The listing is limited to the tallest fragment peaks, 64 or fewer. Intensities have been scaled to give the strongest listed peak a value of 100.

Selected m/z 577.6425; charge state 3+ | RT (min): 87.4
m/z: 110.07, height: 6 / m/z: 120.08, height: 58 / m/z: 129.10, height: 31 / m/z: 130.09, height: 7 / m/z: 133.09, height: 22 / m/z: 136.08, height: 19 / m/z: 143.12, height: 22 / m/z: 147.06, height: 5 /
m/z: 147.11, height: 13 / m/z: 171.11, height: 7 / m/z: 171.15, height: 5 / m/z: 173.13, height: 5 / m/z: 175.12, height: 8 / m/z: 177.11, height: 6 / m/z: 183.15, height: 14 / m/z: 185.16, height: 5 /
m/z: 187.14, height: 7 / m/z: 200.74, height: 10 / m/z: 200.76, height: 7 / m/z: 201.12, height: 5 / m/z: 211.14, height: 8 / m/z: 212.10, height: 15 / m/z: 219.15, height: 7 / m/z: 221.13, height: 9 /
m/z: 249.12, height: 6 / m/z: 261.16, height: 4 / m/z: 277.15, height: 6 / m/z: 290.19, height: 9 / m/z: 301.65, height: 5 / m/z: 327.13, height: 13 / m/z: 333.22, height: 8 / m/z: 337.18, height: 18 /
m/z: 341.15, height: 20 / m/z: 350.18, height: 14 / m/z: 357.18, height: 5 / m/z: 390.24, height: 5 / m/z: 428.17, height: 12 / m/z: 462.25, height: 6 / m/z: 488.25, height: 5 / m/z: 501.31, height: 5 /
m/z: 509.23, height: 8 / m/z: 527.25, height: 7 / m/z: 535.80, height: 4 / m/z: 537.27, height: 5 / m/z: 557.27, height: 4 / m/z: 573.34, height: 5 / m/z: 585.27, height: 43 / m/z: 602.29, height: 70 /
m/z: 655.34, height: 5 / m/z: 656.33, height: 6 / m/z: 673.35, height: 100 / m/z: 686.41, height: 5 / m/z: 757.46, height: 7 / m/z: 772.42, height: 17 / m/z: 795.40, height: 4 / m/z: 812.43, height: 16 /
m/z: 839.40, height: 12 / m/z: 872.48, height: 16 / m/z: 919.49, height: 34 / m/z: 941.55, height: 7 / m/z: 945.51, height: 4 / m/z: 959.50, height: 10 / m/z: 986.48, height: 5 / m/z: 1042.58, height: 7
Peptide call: KFPDNPLFVPNESVK
Estimated confidence: confident
Formula: C81H123N19O23; Monoisotopic mass: 1729.9039 Da; Precursor error: +1.0 ppm; Cleavages seen: 9 of 14; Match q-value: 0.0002; From protein: 3-hydroxyacyl-CoA dehydrogenase (GEV33_005466, A0A8J6LDV3); Position in protein: 274-288; Organism: Tenebrio molitor; Neutral mass: 1729.906 Da
Identified fragments: 120.08 (immonium F), 129.10 (y1-H2O+), 130.09 (y1-NH3+), 147.11 (y1+), 183.15 (PL-CO internal), 211.14 (PL internal), 212.10 (NP internal), 301.65 (b5++), 327.13 (PDN internal), 333.22 (y3+), 337.18 (y6++), 341.15 (PNE internal), 350.18 (b6++), 428.17 (PNES internal), 462.25 (y4+), 488.25 (b4+), 527.25 (PNESV internal), 537.27 (PDNPL internal), 585.27 (b5-NH3+), 602.29 (b5+), 655.34 (y6-H2O+), 673.35 (y6+), 772.42 (y7+), 795.40 (b7-NH3+), 812.43 (b7+), 919.49 (y8+), 959.50 (b8+)

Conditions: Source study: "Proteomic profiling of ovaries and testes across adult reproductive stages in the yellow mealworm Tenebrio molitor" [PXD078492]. Species sampled: Tenebrio molitor. Recorded for this sample: material: ovary; time: 1 days post-eclosion. Enzyme used for proteolysis: trypsin. How were the spectra acquired? On Q Exactive HF, using HCD.